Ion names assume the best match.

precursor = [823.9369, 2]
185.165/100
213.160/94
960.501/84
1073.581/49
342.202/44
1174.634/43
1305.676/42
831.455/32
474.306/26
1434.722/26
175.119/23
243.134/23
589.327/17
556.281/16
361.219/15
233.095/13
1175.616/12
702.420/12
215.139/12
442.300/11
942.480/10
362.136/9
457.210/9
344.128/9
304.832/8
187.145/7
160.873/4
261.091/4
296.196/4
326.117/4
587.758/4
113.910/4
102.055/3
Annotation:
mz,ion
175.119,y1
361.219,y3
474.306,y4
589.327,y5
702.420,y6
831.455,y7
960.501,y8
1073.581,y9
1174.634,y10
1305.676,y11
1434.722,y12
213.160,b2
342.202,b3
942.480,y8-H2O
556.281,b5-H2O
185.165,a2
187.145,int. TI-CO
215.139,int. TI
233.095,int. MT
243.134,int. LE
261.091,int. EM
344.128,int. EMT-H2O
362.136,int. EMT
102.055,imm. E
Interpretation: VLEMTIEELDLSVR
Posterior probability: 0.99
Modified residues: none
Monoisotopic mass: 1645.8597 Da
Share of listed intensity explained: 92%
Cleavages seen: 11 of 13
Source protein: DNA-directed RNA polymerase subunit alpha (rpoA, P20429)
Location: 248-261
Species: Bacillus subtilis
Measured neutral mass: 1645.859 Da

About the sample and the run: The sample derives from Bacillus subtilis subsp. subtilis str. 168. Sample conditions: strain: 168. The digesting enzyme was trypsin. Acquisition instrument: Q Exactive.